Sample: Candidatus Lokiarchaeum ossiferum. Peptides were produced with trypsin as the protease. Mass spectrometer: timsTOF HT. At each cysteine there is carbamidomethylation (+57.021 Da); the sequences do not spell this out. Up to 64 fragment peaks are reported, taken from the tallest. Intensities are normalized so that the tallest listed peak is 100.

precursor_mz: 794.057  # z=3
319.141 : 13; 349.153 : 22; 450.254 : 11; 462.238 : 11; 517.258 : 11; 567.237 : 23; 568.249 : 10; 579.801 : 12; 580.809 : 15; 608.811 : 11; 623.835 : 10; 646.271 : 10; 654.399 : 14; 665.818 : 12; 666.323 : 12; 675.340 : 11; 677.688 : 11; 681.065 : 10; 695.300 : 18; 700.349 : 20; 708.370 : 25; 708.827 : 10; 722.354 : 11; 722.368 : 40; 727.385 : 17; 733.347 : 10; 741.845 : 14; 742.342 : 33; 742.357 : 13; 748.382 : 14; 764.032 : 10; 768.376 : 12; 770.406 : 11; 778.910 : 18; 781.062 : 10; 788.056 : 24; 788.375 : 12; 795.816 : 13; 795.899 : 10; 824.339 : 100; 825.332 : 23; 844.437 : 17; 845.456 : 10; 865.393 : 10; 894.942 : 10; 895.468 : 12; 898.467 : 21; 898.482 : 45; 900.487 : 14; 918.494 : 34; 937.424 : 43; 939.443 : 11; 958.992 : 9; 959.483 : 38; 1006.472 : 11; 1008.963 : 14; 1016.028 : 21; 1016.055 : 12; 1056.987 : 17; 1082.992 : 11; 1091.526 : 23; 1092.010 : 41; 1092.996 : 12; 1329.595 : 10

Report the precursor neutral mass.
By the relation M = (m/z − 1.00728) × 3, M is 2379.149 Da.

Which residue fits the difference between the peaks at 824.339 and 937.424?
That is a gap of 113.085, so it matches leucine or isoleucine (L/I) (residue mass 113.084).

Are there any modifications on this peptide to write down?
Yes. The peptide carries the following: oxidation on M8.

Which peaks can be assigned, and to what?
  567.24 y4
  695.30 y5
  824.34 y6
  937.42 y7
  741.85 y12(2+)
  1006.47 y16(2+)
  1091.53 y18(2+)
  654.40 b6
  898.48 b8
  579.80 b10(2+)
  665.82 b12(2+)
  722.37 b13(2+)
  778.91 b14(2+)
  1082.99 y18-17(2+)
  770.41 b14-17(2+)
  898.47 b16-18(2+)
  788.06 prec-18(3+)
  788.38 prec-17(3+)
  666.32 b12(2+)+i

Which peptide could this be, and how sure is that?
VVAVREPM(+15.99)PYGDLIEQTCMR (99%)

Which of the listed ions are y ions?
y4, y5, y6, y7, y12, y16 and y18.

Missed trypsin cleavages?
1, after R5.

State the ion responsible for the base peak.
m/z 824.339 corresponds to y6, i.e. the last 6 residues (EQTCMR), charge 1+.